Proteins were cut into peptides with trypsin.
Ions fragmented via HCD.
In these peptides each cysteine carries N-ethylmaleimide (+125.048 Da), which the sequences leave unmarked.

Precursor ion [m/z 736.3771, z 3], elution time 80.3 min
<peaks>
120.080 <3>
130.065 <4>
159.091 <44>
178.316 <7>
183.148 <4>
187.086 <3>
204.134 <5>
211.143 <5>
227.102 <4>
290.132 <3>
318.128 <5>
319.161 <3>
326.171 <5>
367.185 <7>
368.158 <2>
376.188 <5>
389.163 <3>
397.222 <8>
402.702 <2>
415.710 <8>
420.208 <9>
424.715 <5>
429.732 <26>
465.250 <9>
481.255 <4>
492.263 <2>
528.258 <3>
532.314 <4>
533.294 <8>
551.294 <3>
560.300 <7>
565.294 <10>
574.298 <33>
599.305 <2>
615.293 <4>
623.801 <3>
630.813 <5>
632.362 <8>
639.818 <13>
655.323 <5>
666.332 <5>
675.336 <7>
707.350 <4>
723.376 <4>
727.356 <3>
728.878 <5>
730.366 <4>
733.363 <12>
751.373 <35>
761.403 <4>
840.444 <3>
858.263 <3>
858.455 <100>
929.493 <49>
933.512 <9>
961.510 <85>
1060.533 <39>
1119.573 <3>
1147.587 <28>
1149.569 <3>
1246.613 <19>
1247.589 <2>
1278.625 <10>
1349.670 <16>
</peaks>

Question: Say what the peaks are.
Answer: {"120.08": "imm(F)", "159.09": "imm(W)", "183.15": "internal PL-CO", "204.13": "y2", "211.14": "internal PL", "227.10": "internal PE", "290.13": "internal WM-CO", "318.13": "internal WM", "319.16": "y3", "326.17": "internal PEV", "367.19": "b7-H2O^2", "376.19": "b7^2", "389.16": "internal WMA", "397.22": "internal PLW", "415.71": "b8-H2O^2", "420.21": "y4", "424.72": "b8^2", "429.73": "y8^2", "465.25": "y9^2", "481.26": "b9^2", "533.29": "y5", "565.29": "b10-H2O^2", "574.30": "b10^2", "615.29": "y11-NH3^2", "630.81": "b11-H2O^2", "632.36": "y6", "639.82": "b11^2", "666.33": "b12-H2O^2", "675.34": "b12^2", "723.38": "a7", "728.88": "y13^2", "730.37": "precursor-H2O^3", "733.36": "b7-H2O", "751.37": "b7", "761.40": "y7", "840.44": "y8-H2O", "858.46": "y8", "929.49": "y9", "933.51": "a9", "961.51": "b9", "1060.53": "y10", "1147.59": "b10", "1246.61": "y11", "1278.63": "b11", "1349.67": "b12"}

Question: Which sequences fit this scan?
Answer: RSTFTGTPLWMAPEVITDGK, 0.99